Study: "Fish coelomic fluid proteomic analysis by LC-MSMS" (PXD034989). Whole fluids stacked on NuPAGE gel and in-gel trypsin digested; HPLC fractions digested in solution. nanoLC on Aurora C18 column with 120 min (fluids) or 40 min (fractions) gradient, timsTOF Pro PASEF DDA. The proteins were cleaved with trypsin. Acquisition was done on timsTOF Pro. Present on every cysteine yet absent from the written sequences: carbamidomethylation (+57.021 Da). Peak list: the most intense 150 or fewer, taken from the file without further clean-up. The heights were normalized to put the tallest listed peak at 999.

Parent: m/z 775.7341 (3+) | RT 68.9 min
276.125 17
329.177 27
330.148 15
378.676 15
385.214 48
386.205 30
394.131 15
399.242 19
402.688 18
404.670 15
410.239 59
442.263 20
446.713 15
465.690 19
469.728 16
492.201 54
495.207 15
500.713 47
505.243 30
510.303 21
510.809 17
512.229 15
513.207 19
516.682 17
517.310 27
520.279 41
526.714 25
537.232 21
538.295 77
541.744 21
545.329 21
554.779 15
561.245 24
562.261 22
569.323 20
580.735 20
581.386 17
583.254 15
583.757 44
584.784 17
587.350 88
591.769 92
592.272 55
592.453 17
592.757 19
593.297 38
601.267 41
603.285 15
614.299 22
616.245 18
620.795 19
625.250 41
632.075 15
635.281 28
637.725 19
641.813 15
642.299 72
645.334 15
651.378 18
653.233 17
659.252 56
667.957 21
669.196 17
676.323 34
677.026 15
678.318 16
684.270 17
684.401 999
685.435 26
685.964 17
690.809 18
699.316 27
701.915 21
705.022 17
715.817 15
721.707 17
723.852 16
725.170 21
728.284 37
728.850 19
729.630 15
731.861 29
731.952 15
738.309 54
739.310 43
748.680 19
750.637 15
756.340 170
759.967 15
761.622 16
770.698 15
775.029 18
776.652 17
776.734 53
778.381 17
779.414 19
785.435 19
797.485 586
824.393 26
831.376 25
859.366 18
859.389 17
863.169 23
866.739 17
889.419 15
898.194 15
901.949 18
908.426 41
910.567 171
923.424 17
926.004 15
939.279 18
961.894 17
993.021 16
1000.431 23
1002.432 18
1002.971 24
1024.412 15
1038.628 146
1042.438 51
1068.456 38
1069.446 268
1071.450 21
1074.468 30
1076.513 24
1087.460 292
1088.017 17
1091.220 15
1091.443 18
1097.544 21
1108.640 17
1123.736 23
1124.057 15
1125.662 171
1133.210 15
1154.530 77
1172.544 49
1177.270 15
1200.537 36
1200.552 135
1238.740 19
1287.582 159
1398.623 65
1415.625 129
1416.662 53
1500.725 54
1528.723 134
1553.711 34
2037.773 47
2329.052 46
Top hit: NNIYHNPM[Oxidation]SISQILPALQQK [confident, 99%]
Precursor mass error: -6.1 ppm
Intensity explained: 62%
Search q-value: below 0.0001
Measured neutral mass: 2324.180 Da
Peak identities: y5 at 587.350, y6 at 684.401, y7 at 797.485, y7²⁺ at 399.242, y8 at 910.567, y9 at 1038.628, y10 at 1125.662, y11 at 1238.740, y14²⁺ at 785.435, b4 at 505.243, b5 at 642.299, b6 at 756.340, b6²⁺ at 378.676, b8 at 1000.431, b8²⁺ at 500.713, b9 at 1087.460, b10 at 1200.552, b11 at 1287.582, b12 at 1415.625, b13 at 1528.723, y3-NH3 at 386.205, y10-NH3 at 1108.640, b8-NH3²⁺ at 492.201, b9-H2O at 1069.446, b10-H2O²⁺ at 591.769, b11-H2O²⁺ at 635.281, b12-NH3 at 1398.623, b12-H2O²⁺ at 699.316, a5 at 614.299, a10 at 1172.544, a13 at 1500.725, PALQ internal at 410.239, ISQI internal at 442.263, PALQQ internal at 538.295, b10-H2O²⁺ M+1 at 592.272